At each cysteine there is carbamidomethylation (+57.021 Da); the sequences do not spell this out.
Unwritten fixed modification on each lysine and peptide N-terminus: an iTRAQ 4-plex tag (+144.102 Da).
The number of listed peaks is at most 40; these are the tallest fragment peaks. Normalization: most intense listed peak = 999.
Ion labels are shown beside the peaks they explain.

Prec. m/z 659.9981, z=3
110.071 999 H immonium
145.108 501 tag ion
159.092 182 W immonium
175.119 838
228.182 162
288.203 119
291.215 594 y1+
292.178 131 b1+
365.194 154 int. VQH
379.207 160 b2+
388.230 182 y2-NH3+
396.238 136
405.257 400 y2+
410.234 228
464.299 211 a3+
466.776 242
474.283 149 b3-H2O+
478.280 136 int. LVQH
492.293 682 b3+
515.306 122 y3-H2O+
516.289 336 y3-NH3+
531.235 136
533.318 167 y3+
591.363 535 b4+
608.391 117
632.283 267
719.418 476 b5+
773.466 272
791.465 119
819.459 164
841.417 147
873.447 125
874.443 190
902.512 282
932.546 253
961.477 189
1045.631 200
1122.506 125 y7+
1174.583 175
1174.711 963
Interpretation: FSLVQHCNEWQNK (prob. 99%)
Modifications: only the fixed ones
Elemental formula: C82[13C]6H132N24[15N]2O24S
Matched intensity: 54%
Bond coverage: 9 of 12

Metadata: Organism of origin: Mus musculus. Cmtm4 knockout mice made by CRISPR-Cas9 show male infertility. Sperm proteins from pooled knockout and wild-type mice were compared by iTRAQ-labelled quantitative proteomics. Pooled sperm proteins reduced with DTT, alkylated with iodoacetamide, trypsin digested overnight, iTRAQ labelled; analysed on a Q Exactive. Sample conditions: material: sperm; itraq mix: Cmtm4 knockout and wild type. Enzyme used for proteolysis: trypsin. Instrument of acquisition: Q Exactive.